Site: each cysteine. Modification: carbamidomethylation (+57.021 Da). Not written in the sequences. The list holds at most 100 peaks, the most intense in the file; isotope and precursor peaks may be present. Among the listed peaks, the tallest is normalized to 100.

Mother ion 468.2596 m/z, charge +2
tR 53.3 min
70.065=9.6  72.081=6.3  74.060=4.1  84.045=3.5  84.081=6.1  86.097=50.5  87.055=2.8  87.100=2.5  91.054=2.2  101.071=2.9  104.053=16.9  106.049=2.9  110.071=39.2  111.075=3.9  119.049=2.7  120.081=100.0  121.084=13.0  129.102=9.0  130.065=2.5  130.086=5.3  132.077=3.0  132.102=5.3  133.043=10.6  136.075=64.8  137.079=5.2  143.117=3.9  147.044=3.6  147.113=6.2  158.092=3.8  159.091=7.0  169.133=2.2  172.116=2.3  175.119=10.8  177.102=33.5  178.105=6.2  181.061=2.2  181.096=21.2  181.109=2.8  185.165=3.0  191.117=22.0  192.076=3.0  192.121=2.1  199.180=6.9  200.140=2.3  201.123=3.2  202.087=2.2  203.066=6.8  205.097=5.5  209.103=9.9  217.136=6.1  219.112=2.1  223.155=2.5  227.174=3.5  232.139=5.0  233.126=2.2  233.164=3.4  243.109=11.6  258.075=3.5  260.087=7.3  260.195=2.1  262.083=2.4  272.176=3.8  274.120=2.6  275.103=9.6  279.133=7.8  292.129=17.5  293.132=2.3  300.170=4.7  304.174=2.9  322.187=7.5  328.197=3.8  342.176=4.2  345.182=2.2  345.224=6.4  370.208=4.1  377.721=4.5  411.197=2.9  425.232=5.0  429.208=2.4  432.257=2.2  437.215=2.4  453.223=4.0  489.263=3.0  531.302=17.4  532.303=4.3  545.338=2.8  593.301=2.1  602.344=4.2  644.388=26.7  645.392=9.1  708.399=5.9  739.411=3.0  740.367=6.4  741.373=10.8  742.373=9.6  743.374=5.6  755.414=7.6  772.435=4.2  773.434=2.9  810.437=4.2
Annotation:
m/z 175.119: y1 +R
m/z 232.139: y2 +G
m/z 345.224: y3 +L
m/z 531.302: y4 +W
m/z 644.388: y5 +L
m/z 772.435: y6 +Q
m/z 292.129: b2 +YQ
m/z 158.092: y1-NH3
m/z 328.197: y3-NH3
m/z 755.414: y6-NH3
m/z 274.120: b2-H2O
m/z 275.103: b2-NH3
m/z 84.045: imm(Q-NH3)
m/z 86.097: imm(L/I)
m/z 101.071: imm(Q)
m/z 136.075: imm(Y)
m/z 159.091: imm(W)
m/z 87.100: imm(L/I) isotope
m/z 137.079: imm(Y) isotope
m/z 293.132: b2 isotope
m/z 532.303: y4 isotope
m/z 645.392: y5 isotope
m/z 773.434: y6 isotope
Assignment: YQLWLGR [secure, 99%]
Error: +2.3 ppm
Matched intensity: 33%
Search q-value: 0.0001
Source protein: Kallikrein-1 (KLK1, P06870)
Residues: 71-77
Precursor neutral mass: 934.505 Da
Stretches of unproven order: none

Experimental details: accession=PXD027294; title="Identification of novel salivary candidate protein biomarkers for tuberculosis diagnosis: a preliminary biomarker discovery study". The biological material was derived from Homo sapiens. Sample conditions: material: saliva. Proteolytic enzyme: trypsin. Spectra from Q Exactive, fragmentation method HCD.